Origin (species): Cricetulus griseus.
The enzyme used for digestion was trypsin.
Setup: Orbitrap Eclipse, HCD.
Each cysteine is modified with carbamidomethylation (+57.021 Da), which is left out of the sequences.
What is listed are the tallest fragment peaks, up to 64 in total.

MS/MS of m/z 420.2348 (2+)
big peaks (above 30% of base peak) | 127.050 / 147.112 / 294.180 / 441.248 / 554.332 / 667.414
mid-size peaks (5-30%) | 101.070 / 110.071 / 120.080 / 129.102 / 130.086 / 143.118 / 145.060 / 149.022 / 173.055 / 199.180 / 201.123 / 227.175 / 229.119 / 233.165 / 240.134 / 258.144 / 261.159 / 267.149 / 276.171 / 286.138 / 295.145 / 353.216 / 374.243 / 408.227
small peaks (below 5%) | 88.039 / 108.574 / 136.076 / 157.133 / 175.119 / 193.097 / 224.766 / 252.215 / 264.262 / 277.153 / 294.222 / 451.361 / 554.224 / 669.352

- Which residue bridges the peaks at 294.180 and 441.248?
  The match is phenylalanine (F): gap 147.068, residue mass 147.068.

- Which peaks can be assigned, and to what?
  [(554.332, "y4+"), (441.248, "y3+"), (294.180, "y2+"), (147.112, "y1+"), (667.414, "y5+"), (173.055, "b2+"), (199.180, "int. II-CO"), (120.080, "immonium F"), (145.060, "a2+"), (286.138, "b3+"), (129.102, "y1-H2O+"), (201.123, "int. DI-CO"), (261.159, "int. IF"), (267.149, "int. FF-CO"), (130.086, "y1-NH3+"), (227.175, "int. II"), (276.171, "y2-H2O+"), (374.243, "int. IIF"), (233.165, "int. IF-CO"), (229.119, "int. DI"), (295.145, "int. FF"), (408.227, "int. IFF"), (258.144, "a3+"), (88.039, "immonium D"), (277.153, "y2-NH3+")]

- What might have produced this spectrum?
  {"GDIIFFK": "99%"}

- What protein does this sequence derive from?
  Nuclear respiratory factor 1 isoform X6 (Nrf1, A0A9J7F0D4), residues 530 to 536; the same sequence is also encoded elsewhere (other genes: 1).

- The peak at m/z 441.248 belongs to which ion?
  Peak m/z 441.248 -> y3+: the last 3 residues (FFK), charge 1+.

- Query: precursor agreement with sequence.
  -4.6 ppm, based on a calculated m/z of 420.2367.